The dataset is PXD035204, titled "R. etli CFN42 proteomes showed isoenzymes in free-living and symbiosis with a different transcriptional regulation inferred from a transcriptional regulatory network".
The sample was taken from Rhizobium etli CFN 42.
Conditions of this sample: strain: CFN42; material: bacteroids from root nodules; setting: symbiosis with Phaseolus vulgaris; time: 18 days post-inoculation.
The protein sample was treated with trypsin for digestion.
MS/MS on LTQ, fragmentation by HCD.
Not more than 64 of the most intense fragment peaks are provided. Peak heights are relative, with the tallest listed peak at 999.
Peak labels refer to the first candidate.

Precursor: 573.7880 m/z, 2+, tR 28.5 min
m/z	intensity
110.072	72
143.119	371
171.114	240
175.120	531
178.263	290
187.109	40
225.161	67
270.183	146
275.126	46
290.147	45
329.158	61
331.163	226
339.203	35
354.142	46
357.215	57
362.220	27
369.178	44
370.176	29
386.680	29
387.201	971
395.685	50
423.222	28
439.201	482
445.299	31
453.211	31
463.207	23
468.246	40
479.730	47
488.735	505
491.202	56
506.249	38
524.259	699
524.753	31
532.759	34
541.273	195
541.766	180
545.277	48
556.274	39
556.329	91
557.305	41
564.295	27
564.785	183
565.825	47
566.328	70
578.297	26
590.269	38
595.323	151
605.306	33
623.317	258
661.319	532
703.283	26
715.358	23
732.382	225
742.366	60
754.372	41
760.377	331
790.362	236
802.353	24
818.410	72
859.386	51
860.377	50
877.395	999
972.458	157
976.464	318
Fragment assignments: y1 175.120 | y2 290.147 | y3 387.201 | y4 524.259 | y5 661.319 | y5²⁺ 331.163 | y6 790.362 | y6²⁺ 395.685 | y7 877.395 | y7²⁺ 439.201 | y8 976.464 | y8²⁺ 488.735 | y9²⁺ 545.277 | b2 171.114 | b3 270.183 | b4 357.215 | b6 623.317 | b7 760.377 | b9 972.458 | y3-NH3 370.176 | y4-H2O 506.249 | y6-H2O²⁺ 386.680 | y7-H2O 859.386 | y8-H2O²⁺ 479.730 | b4-H2O 339.203 | b5-H2O 468.246 | b6-H2O 605.306 | b7-H2O 742.366 | a2 143.119 | a6 595.323 | a7 732.382 | precursor-H2O²⁺ 564.785 | int(VS) 187.109 | int(HH) 275.126 | int(SEH) 354.142 | int(VSEH) 453.211 | int(SEHH) 491.202 | immonium H 110.072
ID: GLVSEHHPDR 0.99
Chemical formula: C48H75N17O16
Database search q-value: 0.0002
Protein: Molecular chaperone protein, DnaJ family (djlA, Q2K6A7)
Taxon: Rhizobium etli
Order not shown by the fragments: none